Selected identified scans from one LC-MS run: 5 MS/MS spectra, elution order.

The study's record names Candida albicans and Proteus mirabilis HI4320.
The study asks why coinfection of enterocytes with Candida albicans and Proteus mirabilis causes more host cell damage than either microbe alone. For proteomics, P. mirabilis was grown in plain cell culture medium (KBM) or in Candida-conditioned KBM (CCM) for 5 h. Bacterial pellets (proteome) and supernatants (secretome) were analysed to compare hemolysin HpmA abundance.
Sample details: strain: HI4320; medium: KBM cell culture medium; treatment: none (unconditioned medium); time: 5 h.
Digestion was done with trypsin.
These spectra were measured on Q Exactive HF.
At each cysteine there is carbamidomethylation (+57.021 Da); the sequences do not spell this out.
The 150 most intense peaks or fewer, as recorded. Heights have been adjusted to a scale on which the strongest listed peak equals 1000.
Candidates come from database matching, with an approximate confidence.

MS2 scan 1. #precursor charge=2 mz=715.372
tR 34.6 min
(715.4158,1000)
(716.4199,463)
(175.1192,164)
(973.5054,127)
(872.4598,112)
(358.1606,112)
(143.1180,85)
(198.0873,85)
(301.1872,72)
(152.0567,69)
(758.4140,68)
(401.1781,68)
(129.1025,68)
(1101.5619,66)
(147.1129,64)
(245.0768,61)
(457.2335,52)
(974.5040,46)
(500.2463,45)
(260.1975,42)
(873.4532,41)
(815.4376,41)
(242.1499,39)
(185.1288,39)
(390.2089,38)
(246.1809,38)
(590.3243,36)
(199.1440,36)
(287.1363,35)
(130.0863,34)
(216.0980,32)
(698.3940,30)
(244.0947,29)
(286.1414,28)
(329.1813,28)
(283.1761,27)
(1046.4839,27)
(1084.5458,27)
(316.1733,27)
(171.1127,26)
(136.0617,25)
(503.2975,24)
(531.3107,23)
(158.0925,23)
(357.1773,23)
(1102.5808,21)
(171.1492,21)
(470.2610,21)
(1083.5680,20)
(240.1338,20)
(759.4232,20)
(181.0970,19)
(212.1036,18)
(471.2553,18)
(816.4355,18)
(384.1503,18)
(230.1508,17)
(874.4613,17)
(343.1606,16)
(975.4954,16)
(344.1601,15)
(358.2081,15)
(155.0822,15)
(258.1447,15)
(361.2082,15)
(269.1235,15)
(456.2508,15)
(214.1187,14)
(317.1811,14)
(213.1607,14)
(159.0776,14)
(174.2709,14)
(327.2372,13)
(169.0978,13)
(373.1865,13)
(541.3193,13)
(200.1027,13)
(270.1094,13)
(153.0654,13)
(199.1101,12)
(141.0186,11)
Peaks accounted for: [(158.0925, "y_1-NH3"), (159.0776, "b_2"), (175.1192, "y_1"), (198.0873, "b_3-H2O"), (212.1036, "internal GGP"), (216.0980, "b_3"), (240.1338, "internal SGI-H2O"), (258.1447, "internal SGI"), (269.1235, "internal QTG-H2O"), (287.1363, "internal QTG"), (301.1872, "a_4"), (329.1813, "b_4"), (373.1865, "y_3-NH3"), (390.2089, "y_3"), (503.2975, "y_4"), (590.3243, "y_5"), (758.4140, "y_7"), (759.4232, "y_7 M+1"), (815.4376, "y_8"), (816.4355, "y_8 M+1"), (872.4598, "y_9"), (973.5054, "y_10"), (974.5040, "y_10 M+1"), (1084.5458, "y_11-NH3"), (1101.5619, "y_11")]
Top hit: ASGIQTGGPASLSQR 99%
Modifications: none; Explained intensity: 27%; Bond coverage: 11 of 14; Taxon: Proteus mirabilis

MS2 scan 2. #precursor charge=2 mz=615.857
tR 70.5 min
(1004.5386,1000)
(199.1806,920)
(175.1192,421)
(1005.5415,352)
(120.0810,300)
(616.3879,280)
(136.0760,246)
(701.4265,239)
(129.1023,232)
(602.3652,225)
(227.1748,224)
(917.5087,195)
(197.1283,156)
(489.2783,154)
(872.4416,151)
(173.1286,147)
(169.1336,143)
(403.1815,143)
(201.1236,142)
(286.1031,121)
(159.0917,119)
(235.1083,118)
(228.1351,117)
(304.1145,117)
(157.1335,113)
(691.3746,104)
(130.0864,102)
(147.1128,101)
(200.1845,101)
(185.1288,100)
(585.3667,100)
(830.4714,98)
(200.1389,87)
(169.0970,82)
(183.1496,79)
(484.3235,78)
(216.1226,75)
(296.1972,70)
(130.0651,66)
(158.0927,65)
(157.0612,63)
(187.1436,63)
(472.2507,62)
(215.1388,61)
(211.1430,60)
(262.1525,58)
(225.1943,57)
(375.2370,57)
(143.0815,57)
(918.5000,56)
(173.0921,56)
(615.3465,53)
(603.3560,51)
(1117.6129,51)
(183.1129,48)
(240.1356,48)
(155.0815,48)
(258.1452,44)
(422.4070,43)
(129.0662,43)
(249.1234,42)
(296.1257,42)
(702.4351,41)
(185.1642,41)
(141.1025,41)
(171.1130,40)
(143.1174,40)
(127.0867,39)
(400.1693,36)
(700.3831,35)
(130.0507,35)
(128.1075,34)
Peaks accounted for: [(158.0927, "y_1-NH3"), (173.1286, "internal IS-CO"), (175.1192, "y_1"), (183.1129, "internal IS-H2O"), (199.1806, "a_2"), (200.1389, "internal IN-CO"), (200.1845, "a_2 M+1"), (201.1236, "internal IS"), (227.1748, "b_2"), (228.1351, "internal IN"), (262.1525, "y_2"), (286.1031, "internal SSE-H2O"), (296.1972, "b_3-H2O"), (304.1145, "internal SSE"), (375.2370, "y_3"), (403.1815, "internal SSEV"), (472.2507, "y_4-NH3"), (489.2783, "y_4"), (602.3652, "y_5"), (701.4265, "y_6"), (702.4351, "y_6 M+1"), (830.4714, "y_7"), (917.5087, "y_8"), (1004.5386, "y_9"), (1005.5415, "y_9 M+1"), (1117.6129, "y_10")]
Top hit: IISSEVINLSR 99%
Modifications: none; Explained intensity: 57%; Bond coverage: 10 of 10; Taxon: Proteus mirabilis

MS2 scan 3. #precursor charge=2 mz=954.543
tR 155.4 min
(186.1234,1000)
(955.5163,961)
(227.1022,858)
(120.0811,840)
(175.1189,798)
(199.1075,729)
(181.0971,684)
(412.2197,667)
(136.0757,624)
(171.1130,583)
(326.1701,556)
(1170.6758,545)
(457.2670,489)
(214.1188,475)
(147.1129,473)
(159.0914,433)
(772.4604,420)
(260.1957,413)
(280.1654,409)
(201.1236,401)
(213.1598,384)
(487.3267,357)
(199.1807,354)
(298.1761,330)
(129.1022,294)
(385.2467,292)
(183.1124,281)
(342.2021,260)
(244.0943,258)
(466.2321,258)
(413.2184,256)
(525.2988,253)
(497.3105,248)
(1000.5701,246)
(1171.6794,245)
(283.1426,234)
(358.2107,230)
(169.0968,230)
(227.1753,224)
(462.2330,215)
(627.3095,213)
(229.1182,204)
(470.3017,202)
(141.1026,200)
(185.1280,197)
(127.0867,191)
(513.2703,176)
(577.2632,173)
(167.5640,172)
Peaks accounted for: [(129.1022, "y_1-H2O"), (147.1129, "y_1"), (186.1234, "a_2"), (214.1188, "b_2"), (260.1957, "y_2"), (280.1654, "internal VPT-H2O"), (298.1761, "internal VPT"), (342.2021, "internal LEV"), (412.2197, "b_4"), (470.3017, "y_4-NH3"), (487.3267, "y_4"), (772.4604, "y_7"), (1000.5701, "y_9"), (1170.6758, "y_11"), (1171.6794, "y_11 M+1")]
Top hit: NVPTVNLGLEVGLDQVIK 90%
Modifications: none; Explained intensity: 32%; Bond coverage: 8 of 17; Taxon: Proteus mirabilis

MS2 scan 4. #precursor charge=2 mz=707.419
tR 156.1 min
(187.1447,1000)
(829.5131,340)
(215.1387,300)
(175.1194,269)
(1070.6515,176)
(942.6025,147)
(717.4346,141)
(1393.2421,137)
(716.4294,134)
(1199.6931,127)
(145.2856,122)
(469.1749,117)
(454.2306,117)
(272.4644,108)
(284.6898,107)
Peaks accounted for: [(175.1194, "y_1"), (187.1447, "a_2"), (215.1387, "b_2"), (454.2306, "b_5-H2O"), (716.4294, "y_6"), (829.5131, "y_7"), (942.6025, "y_8"), (1070.6515, "y_10"), (1199.6931, "y_11")]
Top hit: TLEAGILVSELIR 99%
Modifications: none; Explained intensity: 78%; Bond coverage: 6 of 12; Taxon: Proteus mirabilis

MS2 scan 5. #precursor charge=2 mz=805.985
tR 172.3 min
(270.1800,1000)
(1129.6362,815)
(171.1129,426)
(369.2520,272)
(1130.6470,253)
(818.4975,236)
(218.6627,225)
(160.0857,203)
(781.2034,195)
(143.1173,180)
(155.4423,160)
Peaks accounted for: [(143.1173, "a_2"), (171.1129, "b_2"), (270.1800, "b_3"), (369.2520, "b_4"), (818.4975, "y_7"), (1129.6362, "y_10"), (1130.6470, "y_10 M+1")]
Top hit: GIVVIPVDFAQLLAR 90%
Modifications: none; Explained intensity: 80%; Bond coverage: 5 of 14; Taxon: Proteus mirabilis